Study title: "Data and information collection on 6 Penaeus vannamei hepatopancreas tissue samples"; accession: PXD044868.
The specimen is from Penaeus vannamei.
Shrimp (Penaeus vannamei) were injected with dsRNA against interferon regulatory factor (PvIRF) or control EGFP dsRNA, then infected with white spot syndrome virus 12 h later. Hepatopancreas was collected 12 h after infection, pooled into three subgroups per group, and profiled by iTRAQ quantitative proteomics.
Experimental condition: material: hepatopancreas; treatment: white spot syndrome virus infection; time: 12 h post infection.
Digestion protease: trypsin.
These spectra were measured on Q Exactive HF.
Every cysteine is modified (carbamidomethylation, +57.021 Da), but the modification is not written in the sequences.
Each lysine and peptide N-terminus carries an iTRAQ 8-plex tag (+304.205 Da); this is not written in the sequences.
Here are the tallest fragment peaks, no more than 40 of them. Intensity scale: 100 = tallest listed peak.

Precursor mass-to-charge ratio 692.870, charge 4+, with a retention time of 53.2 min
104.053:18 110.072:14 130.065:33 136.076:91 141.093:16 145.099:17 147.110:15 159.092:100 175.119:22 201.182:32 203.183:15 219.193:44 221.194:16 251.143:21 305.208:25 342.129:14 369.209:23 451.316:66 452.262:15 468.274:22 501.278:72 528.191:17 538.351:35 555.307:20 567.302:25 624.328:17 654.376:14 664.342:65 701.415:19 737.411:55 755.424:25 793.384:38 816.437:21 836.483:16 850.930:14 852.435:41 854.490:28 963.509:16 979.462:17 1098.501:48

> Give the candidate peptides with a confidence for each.
YSVTVPTPEDGEILFDYSK
Assignment confidence: 99%

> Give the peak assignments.
451.316 [y1+ +K], 538.351 [y2+ +S], 701.415 [y3+ +Y], 816.437 [y4+ +D], 963.509 [y5+ +F], 468.274 [b1+ +Y], 555.307 [b2+ +S], 654.376 [b3+ +V], 755.424 [b4+ +T], 854.490 [b5+ +V], 737.411 [b4-H2O+], 836.483 [b5-H2O+], 342.129 [internal-PED], 528.191 [internal-PEDGE], 136.076 [imm. Y]

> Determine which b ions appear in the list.
b1, b2, b3, b4 and b5.